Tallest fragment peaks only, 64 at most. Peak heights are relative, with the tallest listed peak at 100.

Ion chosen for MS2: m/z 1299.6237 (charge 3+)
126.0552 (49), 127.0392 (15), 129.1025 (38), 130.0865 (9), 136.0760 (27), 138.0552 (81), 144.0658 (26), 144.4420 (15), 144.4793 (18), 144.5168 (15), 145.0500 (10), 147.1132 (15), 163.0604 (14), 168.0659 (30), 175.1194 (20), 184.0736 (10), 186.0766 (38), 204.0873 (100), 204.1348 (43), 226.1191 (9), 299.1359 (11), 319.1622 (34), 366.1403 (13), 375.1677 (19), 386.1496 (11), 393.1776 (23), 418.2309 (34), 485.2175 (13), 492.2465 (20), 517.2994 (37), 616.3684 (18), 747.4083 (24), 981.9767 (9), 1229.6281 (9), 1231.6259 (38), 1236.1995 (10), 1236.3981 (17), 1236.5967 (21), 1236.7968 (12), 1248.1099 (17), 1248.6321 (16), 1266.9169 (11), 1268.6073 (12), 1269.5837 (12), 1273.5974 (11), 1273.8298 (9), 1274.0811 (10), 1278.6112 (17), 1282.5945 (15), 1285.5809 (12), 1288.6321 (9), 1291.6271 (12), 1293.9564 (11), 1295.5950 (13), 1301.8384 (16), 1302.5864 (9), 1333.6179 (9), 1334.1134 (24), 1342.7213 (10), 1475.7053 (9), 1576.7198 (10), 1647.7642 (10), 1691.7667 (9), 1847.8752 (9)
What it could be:
1) YTQVVEKPFHISQAAM[+15.9949]DTSTGDNEPC[+57.0215]QVMVVVDGK - 0.90
Modifications: oxidation on M16 and carbamidomethylation on C26 | Error: +10.9 ppm | Share of listed intensity explained: 36% | Backbone bonds with an ion: 12 of 34 | Neutral mass: 3895.849 Da | Residues the ladder does not order: Y1-Q3, V5-H10, S12-E24, P25-V28
Explained peaks: y1 = 147.1132, y2 = 204.1348, y3 = 319.1622, y4 = 418.2309, y5 = 517.2994, y6 = 616.3684, y7 = 747.4083, y11 = 1231.6259, b3 = 393.1776, b4 = 492.2465, b10 = 1229.6281, b11 = 1342.7213, b24++ = 1333.6179, y1-H2O = 129.1025, y1-NH3 = 130.0865, b3-H2O = 375.1677, internal PC[+57.0215]Q = 386.1496, internal PC[+57.0215]QV = 485.2175, immonium Y = 136.0760, b24++ isotope = 1334.1134

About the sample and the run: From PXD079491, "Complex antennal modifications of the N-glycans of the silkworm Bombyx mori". In terms of species, the sample is from Bombyx mori. enzyme=trypsin. Instrument: Q Exactive HF (fragmentation by HCD).